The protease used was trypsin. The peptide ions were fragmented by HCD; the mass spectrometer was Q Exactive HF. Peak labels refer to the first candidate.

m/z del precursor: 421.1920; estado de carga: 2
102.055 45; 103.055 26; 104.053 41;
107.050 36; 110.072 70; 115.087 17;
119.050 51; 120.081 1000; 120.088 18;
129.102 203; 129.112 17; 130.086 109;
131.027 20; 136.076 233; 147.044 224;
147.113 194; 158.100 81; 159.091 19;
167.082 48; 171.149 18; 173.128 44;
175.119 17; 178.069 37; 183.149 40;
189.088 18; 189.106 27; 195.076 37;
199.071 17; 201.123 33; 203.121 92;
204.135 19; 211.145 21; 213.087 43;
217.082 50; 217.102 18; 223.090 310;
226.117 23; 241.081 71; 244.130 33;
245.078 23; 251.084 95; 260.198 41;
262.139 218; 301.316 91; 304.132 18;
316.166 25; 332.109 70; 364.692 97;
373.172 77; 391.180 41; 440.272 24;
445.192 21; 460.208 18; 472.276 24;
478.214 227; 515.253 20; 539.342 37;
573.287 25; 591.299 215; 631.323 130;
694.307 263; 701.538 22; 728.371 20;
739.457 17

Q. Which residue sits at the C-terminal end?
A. Lysine, written K.

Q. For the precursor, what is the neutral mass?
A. 840.369 Da [(m/z − 1.00728) × 2].

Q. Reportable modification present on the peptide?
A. None to report.

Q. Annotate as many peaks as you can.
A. E immonium 102.06; F immonium 120.08; y1-H2O 129.10; y1-NH3 130.09; y1 147.11; int. LS-CO 173.13; int. SE-CO 189.09; int. CL-CO 189.11; int. SE-H2O 199.07; int. LS 201.12; int. SE 217.08; int. CL 217.10; a2 223.09; y2-H2O 244.13; int. ED 245.08; b2 251.08; y2 262.14; int. CLS 304.13; int. SED 332.11; y3-H2O 373.17; y3 391.18; int. LSED 445.19; y4-H2O 460.21; y4 478.21; y5-H2O 573.29; y5 591.30; y6 694.31

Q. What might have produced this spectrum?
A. FCLSEDK (99%)

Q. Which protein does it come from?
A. Cofilin-1 (Cfl1, P18760), residues 38 to 44.

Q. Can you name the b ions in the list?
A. b2.